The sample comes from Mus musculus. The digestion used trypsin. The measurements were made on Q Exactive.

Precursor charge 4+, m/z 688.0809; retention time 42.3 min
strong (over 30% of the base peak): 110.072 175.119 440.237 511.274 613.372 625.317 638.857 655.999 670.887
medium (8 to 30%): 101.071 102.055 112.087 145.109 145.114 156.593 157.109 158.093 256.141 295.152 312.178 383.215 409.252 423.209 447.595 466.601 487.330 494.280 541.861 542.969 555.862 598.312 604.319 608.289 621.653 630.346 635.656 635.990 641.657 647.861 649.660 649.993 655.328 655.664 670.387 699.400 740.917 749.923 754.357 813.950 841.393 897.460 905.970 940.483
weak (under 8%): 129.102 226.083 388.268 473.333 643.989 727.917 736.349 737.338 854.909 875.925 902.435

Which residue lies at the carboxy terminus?
Arginine, R.

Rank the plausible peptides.
(+144.10)-LK(+144.10)GNK(+144.10)HDDGTQS(+79.97)DSENAGAHR [0.90] / (+144.10)-LK(+144.10)GNK(+144.10)HDDGT(+79.97)QSDSENAGAHR [0.10]
Too few site-determining ions to place the modification firmly.

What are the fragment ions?
175.119: y1
312.178: y2
156.593: y2^2+
383.215: y3
440.237: y4
511.274: y5
256.141: y5^2+
625.317: y6
754.357: y7
841.393: y8
487.330: b5^2+
555.862: b6^2+
613.372: b7^2+
409.252: b7^3+
670.887: b8^2+
447.595: b8^3+
699.400: b9^2+
466.601: b9^3+
749.923: b10^2+
813.950: b11^2+
542.969: b11^3+
157.109: y1-H2O
158.093: y1-NH3
295.152: y2-NH3
423.209: y4-NH3
608.289: y6-NH3
736.349: y7-H2O
737.338: y7-NH3
740.917: b10-H2O^2+
905.970: b13-H3PO4^2+
101.071: imm Q
102.055: imm E
110.072: imm H
112.087: imm R-NH3
145.109: cleaved tag

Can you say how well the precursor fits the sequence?
That is an error of +0.1 ppm, since the calculated m/z is 688.0808.

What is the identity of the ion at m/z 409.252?
m/z 409.252 = b7^3+; the first 7 residues (LKGNKHD), charge 3+.